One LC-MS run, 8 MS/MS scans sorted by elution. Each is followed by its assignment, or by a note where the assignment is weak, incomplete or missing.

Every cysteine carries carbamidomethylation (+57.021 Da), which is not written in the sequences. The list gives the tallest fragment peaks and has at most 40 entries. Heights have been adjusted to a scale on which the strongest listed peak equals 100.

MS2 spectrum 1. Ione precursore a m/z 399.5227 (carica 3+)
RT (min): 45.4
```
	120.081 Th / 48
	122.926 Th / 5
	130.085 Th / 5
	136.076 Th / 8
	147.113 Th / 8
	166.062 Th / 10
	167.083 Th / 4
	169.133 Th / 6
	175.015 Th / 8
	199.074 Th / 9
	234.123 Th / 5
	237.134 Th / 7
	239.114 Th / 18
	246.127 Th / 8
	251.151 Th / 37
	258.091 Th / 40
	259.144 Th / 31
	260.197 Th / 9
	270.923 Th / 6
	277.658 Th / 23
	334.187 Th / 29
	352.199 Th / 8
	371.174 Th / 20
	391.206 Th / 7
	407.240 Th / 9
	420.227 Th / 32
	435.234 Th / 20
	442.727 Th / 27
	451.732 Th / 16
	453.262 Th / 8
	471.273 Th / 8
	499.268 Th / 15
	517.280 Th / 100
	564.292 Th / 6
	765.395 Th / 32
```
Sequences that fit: {"T(ph)IHTFPCLK": "95%", "TIHT(ph)FPCLK": "5%"}
Modified residues: phosphorylation on T1
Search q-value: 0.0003
Protein: Cerebellar degeneration-related protein 2-like (CDR2L, Q86X02)
Protein positions: 154-162
Fragment annotation (top candidate): 120.081 imm F; 130.085 y1-NH3; 147.113 y1; 239.114 HT internal; 251.151 IH internal; 258.091 PC internal; 259.144 y4 2+; 260.197 y2; 334.187 b3-H3PO4; 352.199 IHT internal; 371.174 PCL internal; 420.227 y3; 435.234 b4-H3PO4; 442.727 y7-H2O 2+; 451.732 y7 2+; 499.268 y8-H2O 2+; 517.280 y4; 765.395 y6

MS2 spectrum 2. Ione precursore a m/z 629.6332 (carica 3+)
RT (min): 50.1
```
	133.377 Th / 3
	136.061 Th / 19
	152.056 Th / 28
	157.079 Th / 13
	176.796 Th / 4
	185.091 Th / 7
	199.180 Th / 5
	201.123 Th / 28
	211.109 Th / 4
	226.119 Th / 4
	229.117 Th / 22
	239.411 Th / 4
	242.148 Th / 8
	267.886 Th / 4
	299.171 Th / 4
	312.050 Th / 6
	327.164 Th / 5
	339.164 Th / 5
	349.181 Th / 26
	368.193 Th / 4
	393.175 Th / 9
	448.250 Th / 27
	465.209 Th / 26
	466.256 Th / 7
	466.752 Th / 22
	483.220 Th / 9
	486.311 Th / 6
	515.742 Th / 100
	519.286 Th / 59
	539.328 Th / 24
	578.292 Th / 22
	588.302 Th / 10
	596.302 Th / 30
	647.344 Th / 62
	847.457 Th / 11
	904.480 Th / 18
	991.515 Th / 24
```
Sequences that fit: {"S(ph)SISGSLPSSGSLQAVSSR": "25%", "SSIS(ph)GSLPSSGSLQAVSSR": "20%", "SS(ph)ISGSLPSSGSLQAVSSR": "20%", "SSISGS(ph)LPSSGSLQAVSSR": "20%"}
Protein: Rab11 family-interacting protein 5 (RAB11FIP5, Q9BXF6)
Protein positions: 356-374
Fragment annotation (top candidate): 299.171 QAV internal; 349.181 y3; 448.250 y4; 519.286 y5; 588.302 y12 2+; 647.344 y6; 847.457 y8; 904.480 y9; 991.515 y10

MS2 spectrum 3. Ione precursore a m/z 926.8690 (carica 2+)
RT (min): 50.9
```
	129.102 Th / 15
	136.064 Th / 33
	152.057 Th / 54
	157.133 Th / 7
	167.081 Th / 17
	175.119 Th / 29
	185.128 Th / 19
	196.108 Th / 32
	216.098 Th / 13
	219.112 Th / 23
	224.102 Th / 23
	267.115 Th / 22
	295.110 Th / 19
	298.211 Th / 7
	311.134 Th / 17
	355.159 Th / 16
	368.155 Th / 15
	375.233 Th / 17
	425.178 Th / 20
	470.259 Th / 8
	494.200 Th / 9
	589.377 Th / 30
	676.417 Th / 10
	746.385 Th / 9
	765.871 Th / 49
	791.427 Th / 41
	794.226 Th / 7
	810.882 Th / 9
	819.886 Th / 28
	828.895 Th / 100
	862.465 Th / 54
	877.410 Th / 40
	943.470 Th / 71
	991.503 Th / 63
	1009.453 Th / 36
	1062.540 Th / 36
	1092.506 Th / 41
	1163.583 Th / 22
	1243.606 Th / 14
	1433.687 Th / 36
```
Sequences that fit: {"GS(ph)PSGGS(ph)TAEASDTLSIR": "95%"}
Modified residues: phosphorylation on S2 and phosphorylation on S7
Protein: NHS-like protein 3 (NHSL3, Q9P206)
Protein positions: 403-420
Fragment annotation: 175.119 y1; 224.102 b3-H3PO4; 311.134 b4-H3PO4; 368.155 b5-H3PO4; 375.233 y3; 425.178 b6-H3PO4; 589.377 y5; 765.871 y16-H3PO4 2+; 791.427 y7; 862.465 y8; 991.503 y9; 1062.540 y10; 1163.583 y11; 1433.687 y15-H3PO4

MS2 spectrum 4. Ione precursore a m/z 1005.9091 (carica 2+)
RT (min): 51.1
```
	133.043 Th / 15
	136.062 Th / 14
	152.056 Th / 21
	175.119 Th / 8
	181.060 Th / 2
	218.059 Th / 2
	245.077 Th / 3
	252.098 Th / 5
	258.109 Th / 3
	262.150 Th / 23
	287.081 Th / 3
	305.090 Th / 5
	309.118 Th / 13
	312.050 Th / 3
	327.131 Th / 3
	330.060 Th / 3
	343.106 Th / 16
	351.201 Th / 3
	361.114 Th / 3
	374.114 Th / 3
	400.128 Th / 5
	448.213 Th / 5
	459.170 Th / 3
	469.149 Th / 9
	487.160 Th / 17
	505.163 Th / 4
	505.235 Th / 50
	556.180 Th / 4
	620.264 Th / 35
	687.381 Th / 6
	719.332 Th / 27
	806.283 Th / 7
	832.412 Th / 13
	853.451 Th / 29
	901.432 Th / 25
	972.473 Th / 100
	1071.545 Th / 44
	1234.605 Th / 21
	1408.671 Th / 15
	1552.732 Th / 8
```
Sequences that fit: {"EACGSSSYVAS(ph)IVDGGESR": "99%"}
Modified residues: phosphorylation on S11
Fragment annotation: 133.043 imm C(cam); 175.119 y1; 218.059 CG internal; 262.150 y2; 287.081 CGS-H2O internal; 305.090 CGS internal; 343.106 b3-H2O; 361.114 b3; 400.128 b4-H2O; 448.213 y4; 487.160 b5-H2O; 505.163 b5; 505.235 y5; 620.264 y6; 719.332 y7; 832.412 y8; 901.432 y9-H3PO4; 972.473 y10-H3PO4; 1071.545 y11-H3PO4; 1234.605 y12-H3PO4; 1408.671 y14-H3PO4; 1552.732 y16-H3PO4

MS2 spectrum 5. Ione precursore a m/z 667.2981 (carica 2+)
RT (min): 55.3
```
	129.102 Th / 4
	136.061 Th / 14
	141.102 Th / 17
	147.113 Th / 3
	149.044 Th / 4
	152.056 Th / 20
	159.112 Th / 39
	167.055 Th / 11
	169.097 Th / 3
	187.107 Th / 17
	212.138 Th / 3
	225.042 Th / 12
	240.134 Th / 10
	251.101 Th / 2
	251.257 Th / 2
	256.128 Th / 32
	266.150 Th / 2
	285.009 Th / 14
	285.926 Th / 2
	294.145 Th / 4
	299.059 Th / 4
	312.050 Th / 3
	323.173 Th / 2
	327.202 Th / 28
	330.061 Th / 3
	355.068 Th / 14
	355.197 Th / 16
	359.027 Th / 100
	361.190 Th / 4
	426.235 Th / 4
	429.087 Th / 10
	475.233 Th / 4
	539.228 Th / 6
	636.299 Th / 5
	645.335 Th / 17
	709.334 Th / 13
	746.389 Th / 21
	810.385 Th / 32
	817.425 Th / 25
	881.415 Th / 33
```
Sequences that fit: {"SVS(ph)VATGLNMM(ox)K": "85%", "S(ph)VSVATGLNMM(ox)K": "5%", "SVS(ph)VATGLNM(ox)MK": "5%"}
Modified residues: phosphorylation on S3 and oxidation on M11
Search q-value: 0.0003
Protein: BAR/IMD domain-containing adapter protein 2-like 1 (BAIAP2L1, Q9UHR4)
Protein positions: 329-340
Fragment annotation (top candidate): 129.102 y1-H2O; 147.113 y1; 159.112 a2; 169.097 b2-H2O; 187.107 b2; 256.128 b3-H3PO4; 294.145 y2; 355.197 b4-H3PO4; 361.190 y3-CH4SO; 426.235 b5-H3PO4; 475.233 y4-CH4SO; 539.228 y4; 645.335 y6-CH4SO; 709.334 y6; 810.385 y7; 817.425 y8-CH4SO; 881.415 y8

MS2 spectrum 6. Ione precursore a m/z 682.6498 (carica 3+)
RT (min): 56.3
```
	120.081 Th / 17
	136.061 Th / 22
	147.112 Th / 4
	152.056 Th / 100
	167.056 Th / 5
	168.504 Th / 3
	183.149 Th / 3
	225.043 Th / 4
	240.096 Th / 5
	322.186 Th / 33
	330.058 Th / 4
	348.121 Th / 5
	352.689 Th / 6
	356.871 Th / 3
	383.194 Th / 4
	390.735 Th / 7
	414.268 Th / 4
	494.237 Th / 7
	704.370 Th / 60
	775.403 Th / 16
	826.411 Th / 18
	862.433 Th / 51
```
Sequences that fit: {"SRADLT(ph)AEM(ox)ISAPLGDFR": "60%", "S(ph)RADLTAEM(ox)ISAPLGDFR": "25%"}
Protein: Cdc42 effector protein 4 (CDC42EP4, Q9H3Q1)
Protein positions: 18-35
Fragment annotation (top candidate): 120.081 imm F; 322.186 y2; 348.121 AEM(ox) internal; 352.689 y6 2+; 383.194 PLGD internal; 494.237 y4; 704.370 y6; 775.403 y7; 826.411 b8-H3PO4; 862.433 y8

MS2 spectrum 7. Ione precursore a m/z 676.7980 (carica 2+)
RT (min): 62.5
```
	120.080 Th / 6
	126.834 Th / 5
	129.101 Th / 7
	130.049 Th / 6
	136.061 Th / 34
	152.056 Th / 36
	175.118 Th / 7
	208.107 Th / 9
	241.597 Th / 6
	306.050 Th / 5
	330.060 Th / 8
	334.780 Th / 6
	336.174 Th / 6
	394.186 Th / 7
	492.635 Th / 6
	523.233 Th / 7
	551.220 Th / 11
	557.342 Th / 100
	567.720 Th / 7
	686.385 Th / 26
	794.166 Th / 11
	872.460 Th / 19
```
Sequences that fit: {"(ac)-SSS(ph)PWEPATLR": "65%", "(ac)-SS(ph)SPWEPATLR": "25%", "(ac)-S(ph)SSPWEPATLR": "5%"}
Protein: Sterol carrier protein 2 (SCP2, P22307)
Protein positions: 2-12
Fragment annotation (top candidate): 130.049 b1; 175.118 y1; 557.342 y5; 686.385 y6; 872.460 y7

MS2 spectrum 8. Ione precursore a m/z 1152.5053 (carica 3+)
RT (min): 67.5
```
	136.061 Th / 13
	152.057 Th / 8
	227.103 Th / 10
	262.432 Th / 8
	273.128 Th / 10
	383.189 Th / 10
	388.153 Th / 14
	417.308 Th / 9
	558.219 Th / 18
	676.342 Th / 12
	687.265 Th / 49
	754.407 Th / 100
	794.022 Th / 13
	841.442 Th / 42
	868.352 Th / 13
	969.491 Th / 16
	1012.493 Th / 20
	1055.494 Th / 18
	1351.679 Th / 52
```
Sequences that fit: {"(ac)-MVDSTEYEVASQPEVETS(ph)PLGDGASPGPEQVK": "30%", "(ac)-MVDSTEYEVAS(ph)QPEVETSPLGDGASPGPEQVK": "10%", "(ac)-MVDS(ph)TEYEVASQPEVETSPLGDGASPGPEQVK": "5%", "something unlisted": "55%"}
Fragment annotation (top candidate): 227.103 PE internal; 273.128 b2; 383.189 PLGD internal; 388.153 b3; 558.219 b5-H2O; 676.342 y14 2+; 687.265 b6-H2O; 754.407 y7; 841.442 y8; 868.352 b7; 969.491 y10; 1351.679 y14

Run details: In terms of species, the sample is from Homo sapiens. Experimental condition: material: cancer cell line. The digestion used trypsin. Instrument of acquisition: Q Exactive Plus.